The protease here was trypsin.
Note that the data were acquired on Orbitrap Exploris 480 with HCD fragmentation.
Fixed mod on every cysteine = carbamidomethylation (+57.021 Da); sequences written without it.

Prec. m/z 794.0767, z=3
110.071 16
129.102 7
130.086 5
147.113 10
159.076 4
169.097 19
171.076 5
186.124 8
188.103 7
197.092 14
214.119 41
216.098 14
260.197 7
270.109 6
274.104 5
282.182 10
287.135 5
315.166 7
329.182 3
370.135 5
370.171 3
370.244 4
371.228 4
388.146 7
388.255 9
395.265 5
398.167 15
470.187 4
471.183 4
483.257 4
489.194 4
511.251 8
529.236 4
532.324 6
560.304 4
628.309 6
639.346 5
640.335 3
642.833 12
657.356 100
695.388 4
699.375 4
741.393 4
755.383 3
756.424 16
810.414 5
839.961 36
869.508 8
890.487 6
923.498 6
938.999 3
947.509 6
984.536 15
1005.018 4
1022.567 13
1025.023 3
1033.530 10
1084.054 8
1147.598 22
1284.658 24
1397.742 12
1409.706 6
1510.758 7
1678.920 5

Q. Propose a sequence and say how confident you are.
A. VNTGDNTPAIIHYDIVPGDQLK 0.99

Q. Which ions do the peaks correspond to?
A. y1 147.113, y2 260.197, y3 388.255, y5 560.304, y6 657.356, y6++ 329.182, y7 756.424, y8 869.508, y9 984.536, y10 1147.598, y11 1284.658, y11++ 642.833, y12 1397.742, y12++ 699.375, y15 1678.920, y15++ 839.961, y16++ 890.487, y17++ 947.509, y18++ 1005.018, y19++ 1033.530, y20++ 1084.054, b2 214.119, b3 315.166, y1-H2O 129.102, y1-NH3 130.086, y3-H2O 370.244, y3-NH3 371.228, y6-H2O 639.346, y6-NH3 640.335, y17-NH3++ 938.999, y19-NH3++ 1025.023, b2-NH3 197.092, b5-NH3 470.187, a2 186.124, int TG 159.076, int PA 169.097, int NT-CO 188.103, int NT 216.098, int PGD 270.109, int TGD 274.104, int PAI 282.182, int NTGD 388.146, int PAII 395.265, int PGDQ 398.167, int PGDQL 511.251, int IHYD 529.236, int PAIIH 532.324, int PAIIHY 695.388, imm. H 110.071

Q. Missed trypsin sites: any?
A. No missed cleavages.

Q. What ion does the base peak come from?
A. Assignment for m/z 657.356: y6, i.e. the last 6 residues (PGDQLK), charge 1+.